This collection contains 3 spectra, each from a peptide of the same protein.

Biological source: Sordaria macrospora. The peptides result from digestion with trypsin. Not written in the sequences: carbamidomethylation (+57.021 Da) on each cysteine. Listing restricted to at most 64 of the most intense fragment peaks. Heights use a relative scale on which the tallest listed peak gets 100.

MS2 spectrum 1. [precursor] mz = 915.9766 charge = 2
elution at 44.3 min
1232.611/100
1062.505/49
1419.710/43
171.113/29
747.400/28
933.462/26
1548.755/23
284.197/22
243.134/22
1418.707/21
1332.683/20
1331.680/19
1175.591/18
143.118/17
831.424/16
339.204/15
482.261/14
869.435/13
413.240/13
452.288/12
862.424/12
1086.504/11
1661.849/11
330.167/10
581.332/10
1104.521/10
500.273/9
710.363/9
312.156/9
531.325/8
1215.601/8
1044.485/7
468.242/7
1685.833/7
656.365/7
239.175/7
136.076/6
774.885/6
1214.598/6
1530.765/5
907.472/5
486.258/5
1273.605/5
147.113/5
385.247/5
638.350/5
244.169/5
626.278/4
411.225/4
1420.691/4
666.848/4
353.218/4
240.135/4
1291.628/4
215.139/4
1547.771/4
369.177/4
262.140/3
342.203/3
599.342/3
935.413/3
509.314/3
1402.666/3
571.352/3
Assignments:
y1 +K: 147.113
y2 +D: 262.140
y4 +RL: 531.325
y6 +SE: 747.400
y7 +D: 862.424
y8 +A: 933.462
y9 +E: 1062.505
y10 +I: 1175.591
y11 +G: 1232.611
y12 +V: 1331.680
y13 +S: 1418.707
y14 +E: 1547.771
b2 +AV: 171.113
b3 +L: 284.197
b4 +E: 413.240
b5 +S: 500.273
b6 +V: 599.342
b7 +G: 656.365
y9-H2O: 1044.485
y11-H2O: 1214.598
b5-H2O: 482.261
b6-H2O: 581.332
b7-H2O: 638.350
a2: 143.118
a4: 385.247
parent-NH3^2: 907.472
internal LE-CO: 215.139
internal LE: 243.134
internal LES-H2O: 312.156
internal LES: 330.167
internal VLE: 342.203
y11-H2O+i: 1215.601
y12+i: 1332.683
Top hit: AVLESVGIEADSERLDK
Certainty: 99%
Other candidates: none

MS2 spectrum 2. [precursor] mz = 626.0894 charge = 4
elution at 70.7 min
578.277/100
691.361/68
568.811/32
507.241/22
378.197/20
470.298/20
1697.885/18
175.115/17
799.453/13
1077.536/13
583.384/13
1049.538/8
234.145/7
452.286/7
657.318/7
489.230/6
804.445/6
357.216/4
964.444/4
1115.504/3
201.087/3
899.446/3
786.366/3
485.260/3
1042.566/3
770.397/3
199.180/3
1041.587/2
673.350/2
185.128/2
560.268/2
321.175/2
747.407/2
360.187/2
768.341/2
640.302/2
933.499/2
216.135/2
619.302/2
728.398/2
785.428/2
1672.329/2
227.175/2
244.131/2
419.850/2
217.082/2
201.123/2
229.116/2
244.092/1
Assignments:
y2 +SK: 234.145
y3 +S: 321.175
y4 +G: 378.197
y5 +E: 507.241
y6 +A: 578.277
y7 +I: 691.361
y8 +L: 804.445
y9 +E: 933.499
b2 +LD: 229.116
b3 +K: 357.216
b4 +L: 470.298
b5 +I: 583.384
b7 +SE: 799.453
b9 +LE: 1041.587
b15: 1697.885
y2-H2O: 216.135
y4-H2O: 360.187
y5-H2O: 489.230
y6-H2O: 560.268
y7-H2O: 673.350
b4-H2O: 452.286
a2: 201.123
internal IA: 185.128
internal LI-CO: 199.180
internal AE: 201.087
internal SE: 217.082
internal LI: 227.175
internal NE: 244.092
internal DK: 244.131
Top hit: LDKLISELEGKDLNELIAEGSSK
Certainty: 99%
Other candidates: none

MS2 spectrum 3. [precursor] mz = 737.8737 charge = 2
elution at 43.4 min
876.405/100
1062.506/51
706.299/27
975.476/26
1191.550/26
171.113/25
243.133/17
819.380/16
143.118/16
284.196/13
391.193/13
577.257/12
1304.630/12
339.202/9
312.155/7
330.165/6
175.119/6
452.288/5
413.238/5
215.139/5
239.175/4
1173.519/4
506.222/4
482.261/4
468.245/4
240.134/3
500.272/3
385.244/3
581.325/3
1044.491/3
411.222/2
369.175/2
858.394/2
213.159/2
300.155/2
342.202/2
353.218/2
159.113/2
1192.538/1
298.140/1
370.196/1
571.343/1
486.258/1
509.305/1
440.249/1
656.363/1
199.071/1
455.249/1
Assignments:
y1 +R: 175.119
y3 +SE: 391.193
y4 +D: 506.222
y5 +A: 577.257
y6 +E: 706.299
y7 +I: 819.380
y8 +G: 876.405
y9 +V: 975.476
y10 +S: 1062.506
y11 +E: 1191.550
y12 +L: 1304.630
b2 +AV: 171.113
b3 +L: 284.196
b4 +E: 413.238
b5 +S: 500.272
b7 +VG: 656.363
y8-H2O: 858.394
y10-H2O: 1044.491
b5-H2O: 482.261
b6-H2O: 581.325
a2: 143.118
a4: 385.244
internal VL: 213.159
internal LE-CO: 215.139
internal LE: 243.133
internal GIE: 300.155
internal LES-H2O: 312.155
internal LES: 330.165
internal VLE: 342.202
Top hit: AVLESVGIEADSER
Certainty: 99%
Other candidates: none

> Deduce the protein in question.
60S acidic ribosomal protein P2 (SMACR_00256, A0A8S9A4E6).

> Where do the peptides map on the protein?
AVLESVGIEADSER (25-38), AVLESVGIEADSERLDK (25-41), LDKLISELEGKDLNELIAEGSSK (39-61).

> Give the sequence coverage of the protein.
A total of 37 of 110 residues (34%).